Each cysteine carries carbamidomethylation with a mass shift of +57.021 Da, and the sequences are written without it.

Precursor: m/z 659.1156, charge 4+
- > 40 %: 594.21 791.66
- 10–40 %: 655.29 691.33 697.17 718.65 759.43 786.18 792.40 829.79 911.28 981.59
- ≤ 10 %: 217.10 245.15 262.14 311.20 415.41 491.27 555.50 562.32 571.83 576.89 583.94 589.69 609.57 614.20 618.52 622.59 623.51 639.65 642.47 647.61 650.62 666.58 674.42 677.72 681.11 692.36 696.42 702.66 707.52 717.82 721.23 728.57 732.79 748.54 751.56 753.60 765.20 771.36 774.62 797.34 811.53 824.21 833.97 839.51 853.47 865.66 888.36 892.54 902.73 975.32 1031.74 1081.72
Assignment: FNPNVLKDSALSTHKPIEVKGPGGK
ID confidence: 99%
Runners-up: none found
Mods: none | Chemical formula: C118H193N33O35 | Calculated monoisotopic mass: 2632.4337 Da | Precursor error: -0.1 ppm | Share of listed intensity explained: 35% | Protein match: LIM domain-binding protein 3 isoform X5 (LDB3, A0A6J0UQT4) | Protein positions: 122-146 | Measured neutral mass: 2632.433 Da | Order taken from the database: F1-N2, P3-V5, S9-A10, L11-S12, T13-K15, P16-I17, V19-K25
Marked peaks:
- y23^3+, 791.66
- y10, 981.59
- y24^3+ or b24^3+, 829.79
- y18^2+, 911.28
- y22^3+ or b21^3+, 759.43
- b2, 262.14
- y19^2+, 975.32
- y20^2+, 1031.74
- y17^2+, 853.47
- y13^2+, 674.42
- y15^2+, 774.62
- y8, 771.36
- y7, 642.47

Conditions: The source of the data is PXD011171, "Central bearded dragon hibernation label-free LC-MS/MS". Biological source: Pogona vitticeps. Protease used: trypsin. Which instrument? Orbitrap Fusion Lumos. MS2 resolution: low (0.5 m/z tolerance).